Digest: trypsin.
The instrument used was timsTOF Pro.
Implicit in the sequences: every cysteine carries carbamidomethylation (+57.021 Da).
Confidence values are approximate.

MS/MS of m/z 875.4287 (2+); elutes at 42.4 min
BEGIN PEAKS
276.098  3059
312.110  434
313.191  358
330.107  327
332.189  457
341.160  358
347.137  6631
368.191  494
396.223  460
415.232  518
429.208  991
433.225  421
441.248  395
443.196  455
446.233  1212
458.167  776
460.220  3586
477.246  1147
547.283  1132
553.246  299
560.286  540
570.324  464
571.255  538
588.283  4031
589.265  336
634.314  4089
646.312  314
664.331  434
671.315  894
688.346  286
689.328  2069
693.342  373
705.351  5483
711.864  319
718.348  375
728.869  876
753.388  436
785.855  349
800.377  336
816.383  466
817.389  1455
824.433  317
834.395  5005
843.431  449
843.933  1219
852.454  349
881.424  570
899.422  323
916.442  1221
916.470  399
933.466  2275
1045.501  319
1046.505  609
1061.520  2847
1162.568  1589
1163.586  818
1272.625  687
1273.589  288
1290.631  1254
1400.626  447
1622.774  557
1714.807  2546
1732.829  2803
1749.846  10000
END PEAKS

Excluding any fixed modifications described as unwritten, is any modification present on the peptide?
Yes, oxidation on M1.

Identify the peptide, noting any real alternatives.
M(+15.99)QALQTQVEASTNNAK (99%)

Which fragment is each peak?
332.189: y3; 446.233: y4; 547.283: y5; 634.314: y6; 705.351: y7; 834.395: y8; 933.466: y9; 1061.520: y10; 1162.568: y11; 1290.631: y12; 276.098: b2; 347.137: b3; 460.220: b4; 588.283: b5; 689.328: b6; 817.389: b7; 916.442: b8; 1045.501: b9; 429.208: y4-NH3; 816.383: y8-H2O; 1272.625: y12-H2O; 1273.589: y12-NH3; 693.342: y13-H2O²⁺; 728.869: y14-H2O²⁺; 330.107: b3-NH3; 396.223: b4-CH4SO; 443.196: b4-NH3; 571.255: b5-NH3; 671.315: b6-H2O; 753.388: b7-CH4SO; 800.377: b7-NH3; 852.454: b8-CH4SO; 899.422: b8-NH3; 1400.626: b13-H2O; 560.286: a5; 843.431: precursor-CH4SO²⁺; 1749.846: precursor; 441.248: internal-QALQ

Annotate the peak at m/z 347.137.
m/z 347.137 = b3; the first 3 residues (MQA), charge 1+.

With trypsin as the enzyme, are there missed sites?
None were missed.

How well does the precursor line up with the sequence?
Theoretical m/z = 875.4254, thus error = +3.7 ppm.